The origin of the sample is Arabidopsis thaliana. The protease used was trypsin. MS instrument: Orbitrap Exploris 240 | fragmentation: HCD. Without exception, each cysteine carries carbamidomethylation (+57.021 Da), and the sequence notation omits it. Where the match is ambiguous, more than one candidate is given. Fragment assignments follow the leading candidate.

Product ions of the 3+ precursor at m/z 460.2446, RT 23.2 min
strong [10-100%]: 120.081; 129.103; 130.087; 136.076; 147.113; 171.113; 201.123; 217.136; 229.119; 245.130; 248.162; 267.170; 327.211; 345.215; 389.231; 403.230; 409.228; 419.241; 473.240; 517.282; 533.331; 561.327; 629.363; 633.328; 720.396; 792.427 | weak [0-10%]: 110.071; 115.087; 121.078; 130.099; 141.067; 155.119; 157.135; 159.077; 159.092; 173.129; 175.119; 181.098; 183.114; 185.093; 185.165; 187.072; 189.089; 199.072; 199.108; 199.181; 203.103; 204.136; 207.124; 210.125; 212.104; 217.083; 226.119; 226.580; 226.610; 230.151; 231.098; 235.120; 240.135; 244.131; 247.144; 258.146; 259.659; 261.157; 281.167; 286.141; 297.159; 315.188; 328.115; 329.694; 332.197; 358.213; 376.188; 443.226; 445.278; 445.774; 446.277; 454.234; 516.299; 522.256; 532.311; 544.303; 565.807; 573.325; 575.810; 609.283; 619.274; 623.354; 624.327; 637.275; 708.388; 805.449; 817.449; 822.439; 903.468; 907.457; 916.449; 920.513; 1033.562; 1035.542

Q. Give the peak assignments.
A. 129.103 [y1-H2O] | 130.087 [y1-NH3] | 136.076 [imm. Y] | 147.113 [y1] | 201.123 [a2] | 229.119 [b2] | 244.131 [y2-NH3] | 258.146 [y5-NH3++] | 261.157 [y2] | 315.188 [y6++] | 332.197 [y3] | 445.278 [y4] | 522.256 [internal TEKY] | 532.311 [y5] | 575.810 [y10++] | 629.363 [y6] | 633.328 [y11++] | 792.427 [y7] | 916.449 [b8-H2O]

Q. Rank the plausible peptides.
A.
- IDTEKYPSLANK - almost certain
Probable co-eluting peptide: LGRPHPFIDPTK (3+, m/z 459.93): 171.113 [b2] | 248.162 [y2] | 345.215 [y3] | 561.327 [b5] | 573.325 [y5] | 720.396 [y6] | 805.449 [b7] | 817.449 [y7] | 1033.562 [b9]